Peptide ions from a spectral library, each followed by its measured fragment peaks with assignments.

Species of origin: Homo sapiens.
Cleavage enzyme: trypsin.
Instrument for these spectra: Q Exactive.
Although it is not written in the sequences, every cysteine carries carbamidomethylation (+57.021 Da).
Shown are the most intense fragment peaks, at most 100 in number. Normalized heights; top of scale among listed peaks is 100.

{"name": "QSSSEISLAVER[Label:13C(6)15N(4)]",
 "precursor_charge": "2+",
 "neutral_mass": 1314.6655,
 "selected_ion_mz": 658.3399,
 "ions": [[92.02, 13], [101.07, 20, "a1"], [102.05, 9, "imm(E)"], [103.02, 5], [110.07, 6], [111.06, 3], [115.02, 5], [120.08, 3], [120.09, 3], [123.99, 7], [126.05, 13], [129.07, 18], [129.10, 3], [130.05, 5], [136.08, 9], [137.12, 5], [139.05, 6], [143.08, 3], [144.05, 3], [147.08, 7, "int(SS-28)"], [148.96, 3], [153.07, 5], [155.13, 6], [157.06, 6, "int(SS-18)"], [160.04, 9], [167.10, 3], [170.09, 23], [171.08, 27], [173.13, 4, "int(IS-28)"], [175.07, 5, "int(SS)"], [176.02, 9], [178.05, 100], [180.05, 6], [180.08, 7], [181.06, 10], [185.13, 47, "y1"], [188.10, 19, "a2"], [192.01, 3], [194.03, 3], [197.13, 3], [198.09, 32, "b2-18"], [199.07, 54, "b2-17"], [201.12, 8, "int(IS)"], [210.03, 72], [212.02, 4], [212.04, 7], [216.10, 19, "b2"], [217.08, 19, "int(SE)"], [229.12, 3, "int(VE)"], [236.99, 3], [240.10, 6], [249.16, 6], [250.20, 3], [262.06, 5], [267.11, 6], [268.09, 7], [268.21, 10], [272.16, 7, "int(SLA)"], [277.15, 14], [285.12, 8, "b3-18"], [286.10, 12, "b3-17"], [296.14, 5], [304.11, 4, "int(SSE)"], [312.15, 3], [314.17, 10, "y2"], [319.10, 4], [327.13, 4], [337.12, 22], [345.14, 3], [354.14, 4], [355.12, 17], [372.15, 3, "b4-18"], [373.14, 8, "b4-17"], [381.30, 3], [385.25, 3, "int(ISLA)"], [390.24, 6, "y7-18(2+)"], [395.21, 6], [413.24, 11, "y3"], [448.15, 3], [466.16, 9], [484.17, 9], [484.27, 29, "y4"], [501.20, 12, "b5-18"], [502.18, 7, "b5-17"], [597.36, 18, "y5"], [631.32, 3], [631.82, 4], [640.33, 12], [648.83, 3], [649.33, 42, "parent-18(2+)"], [683.39, 4], [684.39, 94, "y6"], [779.46, 3, "y7-18"], [797.48, 55, "y7"], [885.43, 3, "b9-18"], [926.52, 19, "y8"], [927.51, 9], [1013.55, 18, "y9"], [1100.58, 31, "y10"], [1187.62, 11, "y11"]]}
Estimated probability: 99%

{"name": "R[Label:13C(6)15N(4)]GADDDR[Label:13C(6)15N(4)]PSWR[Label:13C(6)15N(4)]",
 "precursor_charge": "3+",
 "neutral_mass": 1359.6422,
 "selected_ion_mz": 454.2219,
 "ions": [[98.10, 15], [101.07, 21], [102.07, 7], [104.07, 3], [110.07, 7], [120.08, 11], [120.09, 22], [122.08, 9], [122.10, 15], [129.07, 5], [129.10, 26], [130.07, 6], [130.09, 4], [132.08, 3], [137.10, 3], [137.12, 8], [143.12, 100], [147.11, 7], [149.09, 5], [155.08, 4], [155.13, 3], [159.09, 13, "imm(W)"], [167.10, 13], [167.12, 12, "y1-18"], [178.05, 5], [178.12, 3], [183.11, 9], [185.09, 3], [185.13, 39, "y1"], [199.11, 4], [201.12, 9], [206.11, 4], [207.11, 14, "b2-17"], [209.09, 3], [210.03, 3], [211.11, 3], [213.12, 7], [216.10, 4], [226.16, 5], [230.15, 3], [244.17, 14], [251.15, 3], [264.12, 5], [265.12, 9], [278.15, 14, "y4(2+)"], [282.14, 5], [295.17, 5, "b3"], [312.16, 4], [312.20, 5], [312.66, 4], [320.20, 4], [331.66, 5], [333.19, 6], [334.85, 4], [338.22, 7], [352.19, 9], [360.70, 3], [361.20, 54, "y5(2+)"], [371.21, 3, "y2"], [391.23, 3], [392.18, 9], [392.24, 5], [403.69, 7, "b7(2+)"], [404.23, 4], [410.20, 29, "b4"], [418.22, 6], [418.72, 81, "y6(2+)"], [430.76, 4], [433.21, 3], [433.54, 3], [435.22, 4], [448.22, 9, "parent-18(3+)"], [458.24, 9, "y3"], [476.23, 7, "y7(2+)"], [481.73, 3], [490.34, 4], [491.26, 7], [492.26, 12], [495.73, 3, "b9(2+)"], [507.21, 9], [525.23, 43, "b5"], [536.28, 3], [537.27, 8], [545.27, 8], [554.28, 3], [555.29, 40, "y4"], [574.77, 7], [581.33, 3], [597.77, 9, "y10(2+)"], [607.79, 3], [640.26, 11, "b6"], [641.25, 3], [647.31, 5], [648.39, 4], [658.27, 3], [680.32, 3], [716.42, 4], [717.43, 4], [734.41, 4], [735.42, 12]]}
Estimated probability: 99%

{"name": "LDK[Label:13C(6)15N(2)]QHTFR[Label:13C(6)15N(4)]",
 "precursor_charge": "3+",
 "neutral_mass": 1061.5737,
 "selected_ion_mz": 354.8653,
 "ions": [[74.06, 1, "imm(T)"], [75.08, 4], [84.04, 3, "imm(Q-17)"], [86.10, 100, "imm(L/I)"], [87.09, 2], [88.04, 2, "imm(D)"], [89.09, 1], [90.09, 26], [91.06, 3], [101.07, 4, "imm(Q)"], [108.12, 1], [110.07, 13, "imm(H)"], [120.08, 3, "imm(F)"], [120.09, 2], [122.08, 1], [122.10, 2], [136.11, 1], [137.12, 41], [147.10, 1], [167.10, 3], [183.11, 4], [185.13, 16, "y1"], [192.12, 3], [201.12, 4, "a2"], [206.14, 1], [212.11, 4], [217.11, 6], [220.12, 1], [221.10, 3, "int(HT-18)"], [221.13, 3, "int(TF-28)"], [229.12, 2, "b2"], [229.14, 4], [234.13, 12], [239.11, 3, "int(HT)"], [247.17, 1], [248.12, 1], [248.15, 1], [249.10, 4], [249.12, 1, "int(TF)"], [252.14, 7, "int(DK[Label:13C(6)15N(2)])"], [265.18, 1, "int(K[Label:13C(6)15N(2)]Q)"], [266.13, 1, "int(QH)"], [269.17, 1], [275.16, 1], [276.65, 3, "y4-18(2+)"], [285.01, 5], [285.66, 4, "y4(2+)"], [293.17, 2], [314.17, 1], [331.67, 3], [332.17, 4], [332.20, 7, "y2"], [340.68, 6, "y5-18(2+)"], [341.17, 7, "y5-17(2+)"], [344.18, 1], [350.15, 2], [362.19, 3], [380.20, 4, "int(DK[Label:13C(6)15N(2)]Q)"], [389.22, 2], [391.21, 2], [400.22, 4], [408.73, 4, "y6-18(2+)"], [415.23, 2], [417.24, 1], [417.74, 6, "y6(2+)"], [433.24, 16, "y3"], [457.24, 1], [457.74, 2], [466.25, 5, "y7-18(2+)"], [475.25, 7, "y7(2+)"], [489.27, 2], [517.26, 1, "int(DK[Label:13C(6)15N(2)]QH)"], [534.27, 1], [552.29, 7, "y4-18"], [569.30, 1], [570.30, 23, "y4"], [663.32, 2], [680.35, 3, "y5-18"], [681.33, 5, "y5-17"], [698.36, 13, "y5"]]}
Estimated probability: 99%

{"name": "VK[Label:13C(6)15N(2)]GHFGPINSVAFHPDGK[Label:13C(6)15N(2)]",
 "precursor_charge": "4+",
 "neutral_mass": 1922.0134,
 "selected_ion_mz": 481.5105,
 "ions": [[136.08, 55], [137.10, 10], [137.12, 100, "y1-18"], [147.08, 12], [147.11, 14], [155.08, 14], [155.13, 17, "y1"], [157.13, 19], [159.11, 19], [167.09, 19], [173.13, 9], [178.05, 19], [183.15, 23], [184.07, 8], [185.09, 9], [185.13, 25], [187.11, 14], [187.14, 8], [193.10, 33], [194.14, 12, "y2-18"], [195.09, 20], [199.18, 12], [200.10, 8], [201.12, 9], [202.08, 12], [211.15, 7], [212.15, 84, "y2"], [213.09, 10], [215.10, 7], [218.11, 20], [218.15, 11], [221.09, 17], [224.10, 14], [226.12, 10], [235.12, 14], [235.14, 9], [258.14, 7, "int(SVA)"], [270.11, 8, "int(PDG)"], [282.18, 6], [283.14, 8], [285.13, 19], [286.17, 7], [292.13, 9], [301.15, 9, "int(NSV)"], [313.19, 7], [316.68, 14], [323.17, 19], [324.15, 7], [327.17, 11, "y3"], [327.21, 39], [327.70, 24], [331.24, 7], [332.14, 12], [336.12, 25], [338.16, 7], [342.16, 15, "int(GHF)"], [352.20, 8], [354.22, 6], [356.17, 18, "int(AFH)"], [366.21, 11, "b7(2+)"], [380.70, 12], [382.21, 14, "b11(3+)"], [399.18, 16, "int(GHFG)"], [402.27, 7, "a4"], [406.22, 15, "y4-18"], [407.17, 9, "int(HPDG)"], [408.75, 18], [424.23, 80, "y4"], [425.26, 22], [430.26, 8, "b4"], [453.26, 64], [463.27, 11], [478.27, 7, "int(K[Label:13C(6)15N(2)]GHF)"], [478.76, 9], [483.24, 8], [499.33, 11], [506.27, 8], [507.29, 9], [514.28, 16, "b10-18(2+)"], [523.79, 7], [535.29, 16], [536.30, 10], [538.34, 19], [543.28, 19, "y5-18"], [556.34, 16], [561.29, 11, "y5"], [566.34, 18], [616.34, 11, "b6-18"], [634.36, 14, "b6"], [637.36, 20], [653.40, 39], [656.31, 7], [681.37, 33], [708.36, 10, "y6"], [736.42, 20], [779.39, 31, "y7"], [946.49, 7], [966.48, 7], [1079.53, 8, "y10"], [1740.85, 7]]}
Estimated probability: 99%

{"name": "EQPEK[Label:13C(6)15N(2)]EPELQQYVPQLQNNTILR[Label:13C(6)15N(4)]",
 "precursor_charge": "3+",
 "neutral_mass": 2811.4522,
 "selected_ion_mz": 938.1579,
 "ions": [[195.08, 3], [198.12, 3, "int(QP-28)"], [199.11, 4, "int(PE-28)"], [199.18, 2, "int(IL-28)"], [212.10, 3], [223.07, 6], [226.12, 18, "int(QP)"], [227.10, 15, "int(PE)"], [227.18, 2, "int(IL)"], [228.13, 2], [230.11, 2, "a2"], [235.14, 2], [239.11, 2], [240.10, 21, "b2-18"], [241.08, 6, "b2-17"], [242.15, 3, "int(LQ)"], [245.13, 2], [247.11, 2], [248.15, 2], [257.13, 4, "int(QQ)"], [258.11, 18, "b2"], [264.13, 4, "int(QY-28)"], [292.13, 3, "int(QY)"], [298.21, 5, "y2"], [337.15, 2, "b3-18"], [338.14, 2, "b3-17"], [339.20, 4, "int(PQL)"], [340.19, 5, "int(PEL)"], [353.18, 2], [363.21, 8, "int(PEK[Label:13C(6)15N(2)])"], [370.21, 2, "int(LQQ)"], [403.16, 3], [411.29, 2, "y3"], [420.19, 3, "int(QQY)"], [467.26, 2, "int(PQLQ)"], [468.25, 4, "int(PELQ)"], [474.25, 4], [480.25, 5], [488.76, 2], [492.26, 6, "int(PEK[Label:13C(6)15N(2)]E)"], [502.24, 2], [512.34, 2, "y4"], [535.27, 2], [535.77, 3, "b9-18(2+)"], [536.27, 4, "b9-17(2+)"], [544.28, 6], [579.28, 2], [586.32, 3], [595.33, 4, "y10-17(2+)"], [595.84, 2], [596.30, 3, "int(PELQQ)"], [603.29, 3, "b5-17"], [603.85, 18, "y10(2+)"], [625.81, 2], [626.39, 4, "y5"], [664.33, 4, "b11-17(2+)"], [664.81, 2], [672.82, 3, "b11(2+)"], [673.33, 2], [700.34, 2], [731.35, 6, "b6-18"], [740.43, 8, "y6"], [749.36, 3, "b6"], [754.36, 2, "b12(2+)"], [766.36, 2], [813.43, 2], [831.44, 4], [848.46, 2], [851.48, 3], [858.43, 2], [868.48, 9, "y7"], [957.45, 4, "b8-18"], [958.47, 2], [959.49, 6], [981.57, 14, "y8"], [983.56, 2], [1070.53, 4, "b9-18"], [1087.55, 7], [1088.53, 6, "b9"], [1089.55, 3], [1091.98, 2], [1109.63, 4, "y9"], [1188.66, 3, "y10-18"], [1189.66, 4, "y10-17"], [1199.57, 2, "b10-17"], [1205.67, 4], [1206.68, 100, "y10"], [1216.60, 2, "b10"], [1217.61, 2, "b10 iso1"], [1222.62, 3], [1234.62, 2], [1250.62, 4], [1305.76, 6, "y11"], [1336.61, 2], [1349.68, 4], [1350.68, 4], [1468.81, 6, "y12"], [1606.79, 2, "b13"], [2249.35, 2], [2631.92, 2]]}
Estimated probability: 99%